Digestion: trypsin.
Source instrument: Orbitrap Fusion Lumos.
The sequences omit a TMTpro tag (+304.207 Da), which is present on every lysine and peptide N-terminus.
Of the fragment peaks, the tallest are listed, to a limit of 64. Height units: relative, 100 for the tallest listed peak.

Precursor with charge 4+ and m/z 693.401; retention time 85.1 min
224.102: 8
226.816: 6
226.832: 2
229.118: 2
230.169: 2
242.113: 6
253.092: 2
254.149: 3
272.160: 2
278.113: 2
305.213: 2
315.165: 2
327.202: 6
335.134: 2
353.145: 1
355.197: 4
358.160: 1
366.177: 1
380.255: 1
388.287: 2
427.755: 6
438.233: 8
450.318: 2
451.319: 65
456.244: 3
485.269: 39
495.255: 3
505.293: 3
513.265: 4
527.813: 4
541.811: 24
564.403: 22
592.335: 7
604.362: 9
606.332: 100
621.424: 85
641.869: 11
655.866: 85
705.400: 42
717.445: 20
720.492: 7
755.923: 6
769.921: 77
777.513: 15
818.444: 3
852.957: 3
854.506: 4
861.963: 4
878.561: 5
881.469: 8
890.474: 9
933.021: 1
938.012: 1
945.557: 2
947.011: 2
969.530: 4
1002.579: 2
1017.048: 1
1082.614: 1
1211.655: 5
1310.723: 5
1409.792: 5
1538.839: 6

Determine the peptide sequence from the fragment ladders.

In neutral form, the 4+ precursor at m/z 693.401 has a mass of 2769.575 Da.

y fragments, read from the C-terminus, starting with one water and one proton (19.018):
y1 451.319: +432.301 = K(+304.21)
y2 564.403: +113.084 = L/I
y3 621.424: +57.021 = G
y4 720.492: +99.068 = V
y5 777.513: +57.021 = G
y6 878.561: +101.048 = T
Whole peptide (MH+) minus the last y ion: 1892.02 = a gap, left open

Reading from the N-terminal end, the b series starts at a proton (1.007):
b2 505.293: +504.286 = possibly A + E, or C + P, after taking off the terminal +304.21 (order not shown)
b3 604.362: +99.069 = V
b4 717.445: +113.083 = L/I
b5 854.506: +137.061 = H
b6 969.530: +115.024 = D
b7 1082.614: +113.084 = L/I
b8 1211.655: +129.041 = E
b9 1310.723: +99.068 = V
b10 1409.792: +99.069 = V
b11 1538.839: +129.047 = E

Given the precursor mass, the b ion at 1538.839 and the y ion at 878.561 break bonds that are 354.19 apart: a gap, left open

From these steps alone: [504.286 Da]VLHDLEVVE[354.19 Da]TGVGLK. L is written for L/I.

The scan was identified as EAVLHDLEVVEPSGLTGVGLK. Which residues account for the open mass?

Gap 504.286 -> [TMTpro]-EA (504.287)
Gap 354.19 -> PSGL (354.190)
Its calculated mass is 2769.577 Da, and the precursor gives 2769.575.

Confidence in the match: high
Identified fragments: [(224.102, "int. PSG-18"), (229.118, "int. DL"), (242.113, "int. PSG"), (253.092, "int. HD"), (254.149, "int. GLT-18"), (272.160, "int. GLT"), (305.213, "whole tag"), (315.165, "int. TGVG"), (327.202, "int. GVGL"), (355.197, "int. PSGL"), (358.160, "int. DLE"), (366.177, "int. LHD"), (427.755, "b5^2"), (451.319, "y1"), (456.244, "int. PSGLT"), (485.269, "b6^2"), (505.293, "b2"), (513.265, "int. PSGLTG"), (541.811, "b7^2"), (564.403, "y2"), (604.362, "b3"), (606.332, "b8^2"), (621.424, "y3"), (655.866, "b9^2"), (705.400, "b10^2"), (717.445, "b4"), (720.492, "y4"), (769.921, "b11^2"), (777.513, "y5"), (818.444, "b12^2"), (852.957, "b13-18^2"), (854.506, "b5"), (861.963, "b13^2"), (878.561, "y6"), (881.469, "b14-18^2"), (890.474, "b14^2"), (938.012, "b15-18^2"), (947.011, "b15^2"), (969.530, "b6"), (1017.048, "b17-18^2"), (1082.614, "b7"), (1211.655, "b8"), (1310.723, "b9"), (1409.792, "b10"), (1538.839, "b11")]